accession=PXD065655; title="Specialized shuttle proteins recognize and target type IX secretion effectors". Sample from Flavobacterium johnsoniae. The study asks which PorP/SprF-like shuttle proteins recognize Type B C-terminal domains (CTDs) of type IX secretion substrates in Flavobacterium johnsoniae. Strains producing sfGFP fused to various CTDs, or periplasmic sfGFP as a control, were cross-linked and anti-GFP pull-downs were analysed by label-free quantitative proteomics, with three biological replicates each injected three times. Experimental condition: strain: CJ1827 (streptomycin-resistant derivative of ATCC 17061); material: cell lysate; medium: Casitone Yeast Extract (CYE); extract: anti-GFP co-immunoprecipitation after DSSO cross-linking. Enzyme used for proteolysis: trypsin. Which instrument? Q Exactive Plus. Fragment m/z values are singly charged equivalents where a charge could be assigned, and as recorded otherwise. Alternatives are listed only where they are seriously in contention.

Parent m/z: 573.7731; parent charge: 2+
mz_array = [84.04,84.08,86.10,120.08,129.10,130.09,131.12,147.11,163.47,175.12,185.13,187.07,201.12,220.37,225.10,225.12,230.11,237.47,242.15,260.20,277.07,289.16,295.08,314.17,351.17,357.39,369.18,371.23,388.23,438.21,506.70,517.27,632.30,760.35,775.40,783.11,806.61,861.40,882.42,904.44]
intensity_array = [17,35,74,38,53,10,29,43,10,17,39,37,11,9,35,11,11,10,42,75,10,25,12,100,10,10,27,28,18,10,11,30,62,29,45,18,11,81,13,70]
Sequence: EGVTQDEVNR
Confidence in the match: 99%
Elemental formula: C45H75N15O20; Calculated monoisotopic mass: 1145.5313 Da; Precursor error: +0.3 ppm; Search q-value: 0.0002; Source protein: Peptidase M16 (BKM63_11230, A0A1J7BU02); Location: 367-376; Observed mass: 1145.532 Da
Peak annotations:
84.04 imm E-H2O
175.12 y1
187.07 b2
289.16 y2
369.18 b4-H2O
388.23 y3
517.27 y4
632.30 y5
760.35 y6
861.40 y7